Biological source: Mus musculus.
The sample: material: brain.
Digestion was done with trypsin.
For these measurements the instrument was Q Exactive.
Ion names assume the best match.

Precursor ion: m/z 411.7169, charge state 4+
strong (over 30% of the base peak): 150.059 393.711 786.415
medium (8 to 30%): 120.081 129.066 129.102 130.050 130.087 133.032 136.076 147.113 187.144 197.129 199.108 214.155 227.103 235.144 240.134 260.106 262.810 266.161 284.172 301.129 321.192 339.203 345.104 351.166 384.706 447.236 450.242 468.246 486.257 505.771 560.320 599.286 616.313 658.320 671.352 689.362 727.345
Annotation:
y1 +K 147.11
y2 +H 284.17
y3 +Y 447.24
y4 +L 560.32
y5 +E 689.36
y6 +P 786.42
y6++ 393.71
y6+++ 262.81
b4 486.26
y1-H2O 129.10
y1-NH3 130.09
y2-H2O 266.16
y5-H2O 671.35
y6-H2O++ 384.71
y8-NH3++ 505.77
b2-H2O 240.13
b3-H2O 339.20
b4-H2O 468.25
b5-H2O 599.29
b6-H2O 727.35
int. PE-CO 199.11
int. PE 227.10
int. MQ 260.11
int. YH 301.13
imm Y 136.08
Peptide call: EKVEMQLPELYHK
P(correct): 99%
PTMs: none
Mass error: -0.2 ppm
Matched intensity: 70%
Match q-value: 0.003
Measured neutral mass: 1642.838 Da